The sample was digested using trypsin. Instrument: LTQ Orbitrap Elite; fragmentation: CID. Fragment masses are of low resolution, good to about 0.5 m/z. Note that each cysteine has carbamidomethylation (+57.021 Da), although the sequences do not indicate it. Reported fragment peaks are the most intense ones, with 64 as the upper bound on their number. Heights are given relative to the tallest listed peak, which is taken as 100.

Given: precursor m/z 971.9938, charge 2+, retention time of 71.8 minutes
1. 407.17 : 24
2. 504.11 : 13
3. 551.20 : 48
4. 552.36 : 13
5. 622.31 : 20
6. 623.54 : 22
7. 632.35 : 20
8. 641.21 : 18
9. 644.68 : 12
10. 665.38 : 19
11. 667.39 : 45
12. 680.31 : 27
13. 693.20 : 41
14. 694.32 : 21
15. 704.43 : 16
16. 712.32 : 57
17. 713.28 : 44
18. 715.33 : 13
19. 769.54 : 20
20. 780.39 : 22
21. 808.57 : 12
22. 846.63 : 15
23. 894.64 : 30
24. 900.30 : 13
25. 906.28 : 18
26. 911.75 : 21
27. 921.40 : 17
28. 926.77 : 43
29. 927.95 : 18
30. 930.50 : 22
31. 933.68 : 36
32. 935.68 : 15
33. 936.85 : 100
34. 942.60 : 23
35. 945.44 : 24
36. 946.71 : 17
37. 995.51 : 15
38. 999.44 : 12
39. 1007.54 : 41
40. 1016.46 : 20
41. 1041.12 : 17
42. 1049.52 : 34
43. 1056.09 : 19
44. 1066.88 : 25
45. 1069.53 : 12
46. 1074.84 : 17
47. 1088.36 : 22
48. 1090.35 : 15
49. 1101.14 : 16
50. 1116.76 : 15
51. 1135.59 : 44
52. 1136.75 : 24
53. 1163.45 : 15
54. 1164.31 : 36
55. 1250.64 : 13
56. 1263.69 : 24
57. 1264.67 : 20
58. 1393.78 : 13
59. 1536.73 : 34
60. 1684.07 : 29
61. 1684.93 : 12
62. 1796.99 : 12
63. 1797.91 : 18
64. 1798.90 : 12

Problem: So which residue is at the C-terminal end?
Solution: Lysine, written K.

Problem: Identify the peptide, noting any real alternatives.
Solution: [Gln->pyro-Glu]-QRGPEAASNIQQCLFLK (almost certain)

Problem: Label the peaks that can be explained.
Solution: 407.17 is y3, 551.20 is b5, 552.36 is b5 13C, 622.31 is b6, 632.35 is b12²⁺, 665.38 is a7, 680.31 is y5, 693.20 is b7, 694.32 is b7 13C, 712.32 is b13²⁺, 780.39 is b8, 808.57 is y6, 894.64 is b9, 936.85 is y7, 1007.54 is b10, 1049.52 is y8, 1135.59 is b11, 1136.75 is b11 13C, 1163.45 is y9, 1250.64 is y10, 1263.69 is b12, 1264.67 is b12 13C, 1536.73 is b14, 1796.99 is b16

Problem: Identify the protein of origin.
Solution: E3 ubiquitin-protein ligase TRIM32 (TRIM32, Q13049), residues 343 to 359.

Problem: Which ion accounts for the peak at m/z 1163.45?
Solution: You are looking at y9 at m/z 1163.45, which corresponds to the last 9 residues (NIQQCLFLK), charge 1+.

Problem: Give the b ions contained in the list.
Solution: b5, b6, b7, b8, b9, b10, b11, b12, b13, b14 and b16.